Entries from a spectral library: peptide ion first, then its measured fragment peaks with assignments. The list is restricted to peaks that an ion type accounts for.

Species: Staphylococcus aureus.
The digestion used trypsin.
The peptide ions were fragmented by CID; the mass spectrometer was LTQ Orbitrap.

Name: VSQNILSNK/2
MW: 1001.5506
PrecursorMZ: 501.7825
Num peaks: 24
187.108 7 b2
227.175 10 IL internal
261.156 6 y2
297.155 6 b3-H2O
348.188 100 y3
399.727 20 y7-H2O++
400.221 9 y7-NH3++
408.733 59 y7++
429.207 7 b4
444.246 20 y4-NH3
452.248 54 y8++
461.272 87 y4
492.777 85 p-H2O++
493.275 88 p-H2O++ M+1
525.267 30 b5-NH3
542.294 45 b5
574.356 19 y5
637.368 7 b6-H2O
638.351 24 b6-NH3
655.377 54 b6
688.399 60 y6
799.435 6 y7-NH3
816.457 72 y7
903.489 35 y8
Match probability: 0.99

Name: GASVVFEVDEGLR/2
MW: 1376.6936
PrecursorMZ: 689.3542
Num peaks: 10
345.225 16 y3
396.225 15 b5-H2O
474.268 28 y4
589.295 31 y5
680.344 25 p-H2O++
789.414 15 b8
817.406 31 y7
964.475 100 y8
1063.543 38 y9
1203.592 14 b12
Match probability: 0.99

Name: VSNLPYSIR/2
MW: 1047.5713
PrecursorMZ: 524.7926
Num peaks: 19
187.108 2 b2
228.134 1 NL internal
283.140 2 b3-H2O
301.151 9 b3
315.166 2 SNL internal
375.235 2 y3
386.240 19 a4
396.224 2 b4-H2O
397.208 2 b4-NH3
414.235 39 b4
431.743 3 y7++
475.259 2 y8++
515.788 12 p-H2O++
538.299 2 y4
635.351 100 y5
748.435 8 y6
862.478 14 y7
874.466 1 b8
949.509 3 y8
Match probability: 0.99